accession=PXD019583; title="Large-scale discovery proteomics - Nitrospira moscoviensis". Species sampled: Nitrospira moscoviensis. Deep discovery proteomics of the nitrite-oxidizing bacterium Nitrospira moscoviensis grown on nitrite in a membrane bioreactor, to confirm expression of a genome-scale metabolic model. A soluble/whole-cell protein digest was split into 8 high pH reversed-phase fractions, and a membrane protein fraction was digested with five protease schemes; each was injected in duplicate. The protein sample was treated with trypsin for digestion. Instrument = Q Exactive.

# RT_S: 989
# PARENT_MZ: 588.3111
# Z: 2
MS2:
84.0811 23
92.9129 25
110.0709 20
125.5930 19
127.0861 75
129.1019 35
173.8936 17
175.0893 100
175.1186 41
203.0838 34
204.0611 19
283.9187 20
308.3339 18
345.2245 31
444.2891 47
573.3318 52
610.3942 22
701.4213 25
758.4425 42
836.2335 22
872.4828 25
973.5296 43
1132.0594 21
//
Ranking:
1. AMTNGKEVGLR (99%)
Elemental formula: C48H86N16O16S
Theoretical neutral mass: 1174.6128 Da
Cleavages seen: 8 of 10
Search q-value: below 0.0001
Protein's organism: Nitrospira moscoviensis
Precursor neutral mass: 1174.608 Da
Annotated peaks:
immonium K-NH3	84.0811
a2	175.0893
y1	175.1186
b2	203.0838
y3	345.2245
y4	444.2891
y5	573.3318
y6	701.4213
y7	758.4425
y8	872.4828
y9	973.5296